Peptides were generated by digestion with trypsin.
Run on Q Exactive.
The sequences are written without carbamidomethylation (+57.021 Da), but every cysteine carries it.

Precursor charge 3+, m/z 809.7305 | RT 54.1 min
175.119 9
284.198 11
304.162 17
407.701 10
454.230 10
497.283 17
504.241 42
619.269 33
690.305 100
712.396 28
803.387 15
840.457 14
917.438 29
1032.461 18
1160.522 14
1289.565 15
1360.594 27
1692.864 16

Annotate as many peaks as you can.
m/z 175.119: y_1+
m/z 304.162: y_2+
m/z 504.241: y_4+
m/z 619.269: y_5+
m/z 690.305: y_6+
m/z 803.387: y_7+
m/z 917.438: y_8+
m/z 1032.461: y_9+
m/z 1160.522: y_10+
m/z 1289.565: y_11+
m/z 1360.594: y_12+
m/z 712.396: b_6+
m/z 840.457: b_7+
m/z 454.230: b_4-NH3+

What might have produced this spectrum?
KNDLQLQVQAEQDNLADAEER, 99%

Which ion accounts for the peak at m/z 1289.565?
Assignment for m/z 1289.565: y_11+, i.e. the last 11 residues (EQDNLADAEER), charge 1+.

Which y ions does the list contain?
y1, y2, y4, y5, y6, y7, y8, y9, y10, y11 and y12.